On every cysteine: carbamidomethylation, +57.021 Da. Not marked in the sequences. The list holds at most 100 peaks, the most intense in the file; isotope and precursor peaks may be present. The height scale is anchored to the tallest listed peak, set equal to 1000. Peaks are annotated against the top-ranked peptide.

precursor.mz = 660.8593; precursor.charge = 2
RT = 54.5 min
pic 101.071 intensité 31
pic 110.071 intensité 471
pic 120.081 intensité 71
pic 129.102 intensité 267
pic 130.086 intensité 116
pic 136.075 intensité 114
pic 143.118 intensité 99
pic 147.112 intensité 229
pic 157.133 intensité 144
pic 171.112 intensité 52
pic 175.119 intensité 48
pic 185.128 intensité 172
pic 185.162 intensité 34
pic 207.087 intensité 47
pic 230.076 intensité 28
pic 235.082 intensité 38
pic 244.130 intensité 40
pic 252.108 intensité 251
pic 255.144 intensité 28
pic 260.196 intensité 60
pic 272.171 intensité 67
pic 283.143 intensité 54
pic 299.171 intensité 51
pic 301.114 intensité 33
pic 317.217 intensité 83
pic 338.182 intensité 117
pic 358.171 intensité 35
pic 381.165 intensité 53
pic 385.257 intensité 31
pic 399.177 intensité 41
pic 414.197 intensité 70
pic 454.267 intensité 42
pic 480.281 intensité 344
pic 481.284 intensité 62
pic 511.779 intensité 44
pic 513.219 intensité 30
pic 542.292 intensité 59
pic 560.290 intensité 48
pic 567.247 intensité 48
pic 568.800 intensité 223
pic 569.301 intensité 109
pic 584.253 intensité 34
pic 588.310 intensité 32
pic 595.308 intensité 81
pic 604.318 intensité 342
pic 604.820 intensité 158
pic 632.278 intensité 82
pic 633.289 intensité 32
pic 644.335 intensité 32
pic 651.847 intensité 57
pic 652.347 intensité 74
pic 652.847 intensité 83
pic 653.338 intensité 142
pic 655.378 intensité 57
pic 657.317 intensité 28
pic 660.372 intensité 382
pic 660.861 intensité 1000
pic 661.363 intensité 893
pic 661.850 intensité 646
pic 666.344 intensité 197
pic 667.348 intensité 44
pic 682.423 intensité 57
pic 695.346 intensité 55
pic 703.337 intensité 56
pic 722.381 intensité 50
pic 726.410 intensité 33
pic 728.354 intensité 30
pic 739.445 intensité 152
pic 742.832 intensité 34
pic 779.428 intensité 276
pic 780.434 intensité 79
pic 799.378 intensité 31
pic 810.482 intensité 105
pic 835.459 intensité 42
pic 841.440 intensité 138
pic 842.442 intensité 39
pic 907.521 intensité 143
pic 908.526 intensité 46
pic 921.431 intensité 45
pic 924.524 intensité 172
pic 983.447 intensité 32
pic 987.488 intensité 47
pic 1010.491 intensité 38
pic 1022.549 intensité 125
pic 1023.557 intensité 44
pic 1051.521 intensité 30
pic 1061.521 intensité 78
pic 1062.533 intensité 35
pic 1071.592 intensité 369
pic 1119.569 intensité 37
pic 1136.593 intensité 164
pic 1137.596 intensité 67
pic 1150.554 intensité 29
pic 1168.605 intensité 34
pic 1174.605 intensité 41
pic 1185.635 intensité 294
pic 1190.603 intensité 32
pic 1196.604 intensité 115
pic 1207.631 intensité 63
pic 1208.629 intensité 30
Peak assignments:
m/z 147.112: y1
m/z 260.196: y2
m/z 317.217: y3
m/z 480.281: y4
m/z 595.308: y5
m/z 666.344: y6
m/z 779.428: y7
m/z 907.521: y8
m/z 454.267: y8++
m/z 1022.549: y9
m/z 511.779: y9++
m/z 1136.593: y10
m/z 568.800: y10++
m/z 1207.631: y11
m/z 604.318: y11++
m/z 185.128: b2
m/z 299.171: b3
m/z 414.197: b4
m/z 542.292: b5
m/z 655.378: b6
m/z 726.410: b7
m/z 841.440: b8
m/z 1061.521: b10
m/z 1174.605: b11
m/z 129.102: y1-H2O
m/z 130.086: y1-NH3
m/z 1119.569: y10-NH3
m/z 560.290: y10-NH3++
m/z 1190.603: y11-NH3
m/z 157.133: a2
m/z 652.347: p-NH3++
m/z 660.861: p++
m/z 143.118: GL-CO internal
m/z 171.112: GL internal
m/z 230.076: ND internal
m/z 244.130: DK internal
m/z 301.114: AND internal
m/z 358.171: NDK internal
m/z 136.075: Imm-Y
m/z 481.284: y4 M+1
m/z 569.301: y10++ M+1
m/z 604.820: y11++ M+1
m/z 652.847: p-NH3++ M+1
m/z 661.363: p++ M+1
m/z 667.348: y6 M+1
m/z 780.434: y7 M+1
m/z 842.442: b8 M+1
m/z 908.526: y8 M+1
m/z 1023.557: y9 M+1
m/z 1062.533: b10 M+1
m/z 1137.596: y10 M+1
m/z 1208.629: y11 M+1
Rank 1: IANDKLADYGLK 99%
PTMs: none | Molecular formula: C59H97N15O19 | Error: -3.4 ppm | Backbone bonds with an ion: 11 of 11 | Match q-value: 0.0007 | Measured neutral mass: 1319.704 Da | Peptide ends: one end was not made by the enzyme

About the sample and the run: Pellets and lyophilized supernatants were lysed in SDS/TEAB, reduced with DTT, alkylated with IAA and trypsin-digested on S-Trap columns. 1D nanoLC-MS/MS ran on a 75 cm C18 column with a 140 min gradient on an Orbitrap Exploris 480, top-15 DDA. Digest: trypsin. Instrument and fragmentation method: Orbitrap Exploris 480, HCD.